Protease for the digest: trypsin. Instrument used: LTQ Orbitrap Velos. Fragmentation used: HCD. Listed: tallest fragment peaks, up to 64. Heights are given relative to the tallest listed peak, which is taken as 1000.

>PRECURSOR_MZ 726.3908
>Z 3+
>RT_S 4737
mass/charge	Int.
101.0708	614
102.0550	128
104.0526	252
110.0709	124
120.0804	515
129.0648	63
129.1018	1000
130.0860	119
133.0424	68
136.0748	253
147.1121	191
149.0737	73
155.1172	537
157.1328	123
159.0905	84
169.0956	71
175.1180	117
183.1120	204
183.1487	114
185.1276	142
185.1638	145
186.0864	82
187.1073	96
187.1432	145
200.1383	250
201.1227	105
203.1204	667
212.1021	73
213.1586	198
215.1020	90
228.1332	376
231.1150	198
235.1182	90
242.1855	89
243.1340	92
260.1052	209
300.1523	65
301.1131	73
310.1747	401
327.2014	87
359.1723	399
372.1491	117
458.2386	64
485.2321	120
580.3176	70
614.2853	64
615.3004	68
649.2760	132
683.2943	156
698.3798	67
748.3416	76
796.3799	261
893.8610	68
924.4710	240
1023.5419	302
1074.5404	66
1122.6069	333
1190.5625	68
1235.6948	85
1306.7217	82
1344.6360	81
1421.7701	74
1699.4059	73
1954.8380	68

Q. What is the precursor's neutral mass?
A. A neutral mass of 2176.151 Da follows from (m/z − 1.00728) × 3.

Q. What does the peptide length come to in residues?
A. Peptide length = 20 residues.

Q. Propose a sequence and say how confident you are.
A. VMQVLNADAIVVKLNSGDYK
Confidence: firm

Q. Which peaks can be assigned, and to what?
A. 129.1018 = y1-H2O, 203.1204 = a2, 101.0708 = immonium Q, 310.1747 = y2, 359.1723 = b3, 1122.6069 = y10, 1023.5419 = y9, 796.3799 = y7, 136.0748 = immonium Y, 104.0526 = immonium M, 924.4710 = y8, 231.1150 = b2, 147.1121 = y1, 683.2943 = y6, 130.0860 = y1-NH3, 372.1491 = int NADA, 327.2014 = int VLN, 1235.6948 = y11, 1306.7217 = y12, 1421.7701 = y13, 301.1131 = int NAD, 300.1523 = int DAI, 458.2386 = b4

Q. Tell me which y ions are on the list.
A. y1, y2, y6, y7, y8, y9, y10, y11, y12 and y13.

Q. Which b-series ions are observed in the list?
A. b2, b3 and b4.